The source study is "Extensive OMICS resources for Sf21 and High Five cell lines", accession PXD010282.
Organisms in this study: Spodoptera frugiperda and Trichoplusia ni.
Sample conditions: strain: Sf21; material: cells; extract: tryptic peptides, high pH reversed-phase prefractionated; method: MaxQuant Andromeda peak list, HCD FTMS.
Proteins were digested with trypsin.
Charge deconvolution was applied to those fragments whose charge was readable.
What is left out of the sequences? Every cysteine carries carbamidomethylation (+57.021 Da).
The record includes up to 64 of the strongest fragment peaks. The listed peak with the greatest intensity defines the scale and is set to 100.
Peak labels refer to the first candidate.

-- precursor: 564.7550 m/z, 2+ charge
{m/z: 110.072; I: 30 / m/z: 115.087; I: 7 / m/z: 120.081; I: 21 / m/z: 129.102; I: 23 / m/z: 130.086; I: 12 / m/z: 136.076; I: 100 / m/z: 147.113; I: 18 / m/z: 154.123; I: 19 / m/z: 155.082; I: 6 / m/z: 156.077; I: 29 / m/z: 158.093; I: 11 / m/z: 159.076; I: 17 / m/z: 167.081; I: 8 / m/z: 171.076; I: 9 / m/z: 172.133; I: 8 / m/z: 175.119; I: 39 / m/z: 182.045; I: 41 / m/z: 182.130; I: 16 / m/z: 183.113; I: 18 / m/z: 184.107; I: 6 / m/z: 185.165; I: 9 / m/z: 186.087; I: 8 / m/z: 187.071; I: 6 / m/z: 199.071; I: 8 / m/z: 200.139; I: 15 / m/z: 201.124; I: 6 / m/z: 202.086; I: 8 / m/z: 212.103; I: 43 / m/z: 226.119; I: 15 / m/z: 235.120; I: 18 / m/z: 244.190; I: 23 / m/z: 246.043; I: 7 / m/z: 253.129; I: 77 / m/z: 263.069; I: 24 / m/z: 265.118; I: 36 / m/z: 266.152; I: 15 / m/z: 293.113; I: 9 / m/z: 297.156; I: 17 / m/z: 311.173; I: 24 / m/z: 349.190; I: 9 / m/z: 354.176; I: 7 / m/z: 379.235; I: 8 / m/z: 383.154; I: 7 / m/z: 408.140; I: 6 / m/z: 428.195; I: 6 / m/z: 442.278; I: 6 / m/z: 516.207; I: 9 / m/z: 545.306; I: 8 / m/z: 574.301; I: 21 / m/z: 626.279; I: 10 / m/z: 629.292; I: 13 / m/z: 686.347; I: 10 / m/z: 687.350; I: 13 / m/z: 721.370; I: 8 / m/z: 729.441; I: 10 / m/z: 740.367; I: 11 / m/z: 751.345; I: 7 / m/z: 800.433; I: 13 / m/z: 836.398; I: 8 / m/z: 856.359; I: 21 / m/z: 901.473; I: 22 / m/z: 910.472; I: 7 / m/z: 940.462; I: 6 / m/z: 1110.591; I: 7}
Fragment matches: 120.081 -> Imm-F | 129.102 -> y1-H2O | 130.086 -> y1-NH3 | 136.076 -> Imm-Y | 147.113 -> y1 | 265.118 -> a2 | 293.113 -> b2 | 297.156 -> internal PQA | 349.190 -> y3 | 408.140 -> b3 | 428.195 -> internal PQAM | 574.301 -> y5 | 721.370 -> y6 | 836.398 -> y7
Match: YEDFPQAMK
Assignment confidence: 99%
Mods: none | Mass error: -0.3 ppm | Share of listed intensity explained: 28% | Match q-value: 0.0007